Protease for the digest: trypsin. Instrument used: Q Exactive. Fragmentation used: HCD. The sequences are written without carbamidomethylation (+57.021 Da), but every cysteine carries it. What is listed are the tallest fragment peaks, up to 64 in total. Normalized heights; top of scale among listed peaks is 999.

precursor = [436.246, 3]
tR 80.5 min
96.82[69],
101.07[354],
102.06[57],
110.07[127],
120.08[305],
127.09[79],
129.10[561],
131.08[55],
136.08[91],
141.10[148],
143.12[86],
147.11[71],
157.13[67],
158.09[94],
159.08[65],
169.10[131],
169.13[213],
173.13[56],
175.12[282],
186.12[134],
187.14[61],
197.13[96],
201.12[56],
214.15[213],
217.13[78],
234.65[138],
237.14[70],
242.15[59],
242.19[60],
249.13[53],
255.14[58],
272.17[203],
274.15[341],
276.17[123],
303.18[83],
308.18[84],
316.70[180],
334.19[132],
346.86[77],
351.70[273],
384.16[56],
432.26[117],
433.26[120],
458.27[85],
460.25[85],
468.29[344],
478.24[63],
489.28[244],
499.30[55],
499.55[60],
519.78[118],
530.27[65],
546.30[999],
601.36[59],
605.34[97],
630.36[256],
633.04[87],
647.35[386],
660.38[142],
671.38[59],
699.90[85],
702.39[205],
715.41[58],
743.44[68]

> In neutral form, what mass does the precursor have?
1305.716 Da [(m/z − 1.00728) × 3].

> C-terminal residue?
That is arginine (R).

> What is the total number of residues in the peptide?
Length: 13 residues.

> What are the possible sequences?
PVHVNITGGGVTR
Assignment confidence: confident

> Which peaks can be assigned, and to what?
Imm-H 110.07; y1-NH3 158.09; a2 169.13; y1 175.12; b2 197.13; b4(2+) 217.13; b5(2+) 274.15; y2 276.17; b3 334.19; y4 432.26; b4 433.26; y5 489.28; b5-NH3 530.27; y6 546.30; y12(2+) 605.34; y7 647.35; b6 660.38

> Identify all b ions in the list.
b2, b3, b4, b5 and b6.

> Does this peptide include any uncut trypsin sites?
There are none.

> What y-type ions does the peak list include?
y1, y2, y4, y5, y6, y7 and y12.